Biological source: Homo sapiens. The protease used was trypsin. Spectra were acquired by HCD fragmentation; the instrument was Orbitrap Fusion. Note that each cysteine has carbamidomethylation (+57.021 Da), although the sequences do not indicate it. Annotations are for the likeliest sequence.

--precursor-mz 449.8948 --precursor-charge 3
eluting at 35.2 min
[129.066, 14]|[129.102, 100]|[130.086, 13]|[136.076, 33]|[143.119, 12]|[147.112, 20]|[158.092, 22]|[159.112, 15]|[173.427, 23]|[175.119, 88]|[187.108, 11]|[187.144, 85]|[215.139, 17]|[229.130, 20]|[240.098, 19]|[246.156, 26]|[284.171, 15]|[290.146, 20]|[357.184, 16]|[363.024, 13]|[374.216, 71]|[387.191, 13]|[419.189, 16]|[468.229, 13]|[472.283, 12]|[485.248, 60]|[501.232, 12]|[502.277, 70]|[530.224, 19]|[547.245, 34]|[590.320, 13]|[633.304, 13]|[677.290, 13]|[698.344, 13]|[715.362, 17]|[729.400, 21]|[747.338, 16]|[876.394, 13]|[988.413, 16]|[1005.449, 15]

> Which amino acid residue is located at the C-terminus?
Arginine, R.

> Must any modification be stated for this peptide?
No reportable modification.

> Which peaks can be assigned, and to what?
175.119 y1+, 187.144 a2+, 374.216 y3+, 502.277 y4+, 485.248 y4-NH3+, 246.156 y2+, 158.092 y1-NH3+, 229.130 y2-NH3+, 715.362 b6+, 215.139 b2+, 357.184 y3-NH3+, 988.413 y8-NH3+, 1005.449 y8+, 633.304 y5+, 698.344 b6-NH3+, 387.191 internal-KEE, 876.394 y7+, 472.283 b4+, 501.232 internal-KEEN

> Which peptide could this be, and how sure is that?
{"TLKEENMQQAR": "high"}

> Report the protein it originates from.
Gamma-taxilin (TXLNG, Q9NUQ3), residues 221 to 231.

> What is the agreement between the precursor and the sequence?
Taking 449.8944 as the calculated m/z, the error equals +1.0 ppm.

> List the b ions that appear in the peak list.
b2, b4 and b6.

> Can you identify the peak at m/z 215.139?
m/z 215.139 represents b2+, namely the first 2 residues (TL), charge 1+.